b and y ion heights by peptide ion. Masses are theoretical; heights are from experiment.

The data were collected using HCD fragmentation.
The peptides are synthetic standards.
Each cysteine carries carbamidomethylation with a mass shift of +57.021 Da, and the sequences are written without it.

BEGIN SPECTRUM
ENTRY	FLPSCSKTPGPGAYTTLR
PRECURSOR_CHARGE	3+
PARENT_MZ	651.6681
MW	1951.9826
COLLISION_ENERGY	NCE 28
         m/z    intensité  attribution
    1133.595           82          y11
    1032.547          306          y10
     935.495           61           y9
     921.450           20           b8
     878.473           41           y8
     846.922         1000        y16++
     798.396          286        y15++
     781.420           41           y7
     754.880          204        y14++
     724.399           41           y6
     674.865           61        y13++
     653.362           61           y5
     631.349           20        y12++
     567.301           41        y11++
     516.777          143        y10++
     490.298           41           y4
     439.740          122         y8++
     261.160          143           b2
     175.119           20           y1
END SPECTRUM

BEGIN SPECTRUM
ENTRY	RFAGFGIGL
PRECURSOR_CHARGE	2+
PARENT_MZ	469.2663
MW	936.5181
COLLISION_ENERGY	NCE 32
         m/z    intensité  attribution
     806.431          280           b8
     749.409          400           b7
     636.325         1000           b6
     579.304          100           b5
     432.235          100           b4
     375.214           20           b3
     318.666           10         b6++
     302.207           20           y3
     290.156           10         b5++
     189.123          600           y2
     132.102          380           y1
END SPECTRUM

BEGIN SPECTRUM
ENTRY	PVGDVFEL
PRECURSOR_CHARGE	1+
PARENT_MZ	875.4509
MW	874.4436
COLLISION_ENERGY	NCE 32
         m/z    intensité  attribution
     744.356          110           b7
     615.314          150           b6
     468.245          350           b5
     408.213           50           y3
     369.177         1000           b4
     261.145           20           y2
     254.150          140           b3
     197.128          200           b2
END SPECTRUM

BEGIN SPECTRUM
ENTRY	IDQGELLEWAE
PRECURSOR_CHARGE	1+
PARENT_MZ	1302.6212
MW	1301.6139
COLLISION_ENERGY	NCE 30
         m/z    intensité  attribution
    1084.531          200           b9
     898.452          490           b8
     769.409          570           b7
     656.325          950           b6
     543.241         1000           b5
     405.177          210           y3
     357.177          360           b3
END SPECTRUM

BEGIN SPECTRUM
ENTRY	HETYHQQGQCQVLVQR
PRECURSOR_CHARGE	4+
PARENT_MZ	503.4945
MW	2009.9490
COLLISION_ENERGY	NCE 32
         m/z    intensité  attribution
    1109.476           30           b9
     981.417           20           b8
     924.396           40           b7
     796.337           50           b6
     748.820           40        b12++
     742.457           40           y6
     699.286          230        b11++
     668.279           60           b5
     635.257          240        b10++
     614.398          320           y5
     555.242          750         b9++
     531.220           20           b4
     515.330         1000           y4
     499.549           20       b12+++
     491.212          220         b8++
     462.702          130         b7++
     423.840           40       b10+++
     402.246          480           y3
     398.672           50         b6++
     370.497           50        b9+++
     368.156           10           b3
     334.643           10         b5++
     303.178          150           y2
     267.109           90           b2
     258.169           40         y4++
     201.627           10         y3++
     175.119          130           y1
END SPECTRUM

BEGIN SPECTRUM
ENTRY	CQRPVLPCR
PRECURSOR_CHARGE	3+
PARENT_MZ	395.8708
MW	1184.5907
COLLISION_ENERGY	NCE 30
         m/z    intensité  attribution
     754.403           40           b6
     741.408           60           y6
     644.355           30           y5
     641.319          370           b5
     545.286          130           y4
     542.250           10           b4
     513.287           90         y8++
     449.258          110         y7++
     445.198          150           b3
     432.202         1000           y3
     335.150          110           y2
     321.163           90         b5++
     271.629           50         b4++
     223.102           70         b3++
     216.605          120         y3++
     175.119          340           y1
END SPECTRUM

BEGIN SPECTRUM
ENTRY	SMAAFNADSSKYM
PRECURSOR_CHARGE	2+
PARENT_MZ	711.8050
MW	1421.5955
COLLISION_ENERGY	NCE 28
         m/z    intensité  attribution
    1273.552           50          b12
    1204.530          380          y11
    1133.493          310          y10
    1110.488           90          b11
    1062.456          500           y9
     982.393           20          b10
     915.388          480           y8
     808.329           40           b8
     801.345          260           y7
     730.308          230           y6
     693.302           80           b7
     668.289           20        y12++
     637.280           20        b12++
     622.265           50           b6
     615.281          200           y5
     602.769           50        y11++
     567.250           20        y10++
     555.748           20        b11++
     531.732           60         y9++
     528.249          110           y4
     508.222           90           b5
     441.217          160           y3
     361.154          440           b4
     313.122          360           y2
     290.117         1000           b3
     219.080          780           b2
     150.058          170           y1
END SPECTRUM

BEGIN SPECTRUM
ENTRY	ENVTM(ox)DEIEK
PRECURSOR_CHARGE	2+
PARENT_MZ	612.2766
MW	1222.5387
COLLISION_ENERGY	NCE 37
         m/z    intensité  attribution
    1094.503           21           y9
     980.461          118           y8
     881.392          645           y7
     780.344          398           y6
     633.309          570           y5
     518.282          323           y4
     441.200          151         y7++
     390.676           11         y6++
     389.239          419           y3
     343.161           75           b3
     276.155          505           y2
     244.093         1000           b2
     147.113          473           y1
END SPECTRUM

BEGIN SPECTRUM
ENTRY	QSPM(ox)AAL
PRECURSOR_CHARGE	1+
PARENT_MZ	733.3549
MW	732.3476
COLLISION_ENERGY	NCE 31
         m/z    intensité  attribution
     605.296           30           y6
     602.260           60           b6
     531.223           60           b5
     518.264         1000           y5
     460.186           40           b4
     421.212           50           y4
     313.151           30           b3
     216.098           30           b2
END SPECTRUM

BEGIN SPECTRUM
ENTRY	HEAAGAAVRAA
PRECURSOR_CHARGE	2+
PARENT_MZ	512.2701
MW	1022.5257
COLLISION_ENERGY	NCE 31
         m/z    intensité  attribution
     886.474          510          y10
     757.432         1000           y9
     707.347           10           b8
     686.394          290           y8
     615.357          220           y7
     608.279           40           b7
     558.336           40           y6
     537.242           20           b6
     487.299           60           y5
     467.746           30        b10++
     466.204           20           b5
     432.228           40         b9++
     416.262           30           y4
     409.183           90           b4
     338.146          110           b3
     317.193           20           y3
     267.109          740           b2
END SPECTRUM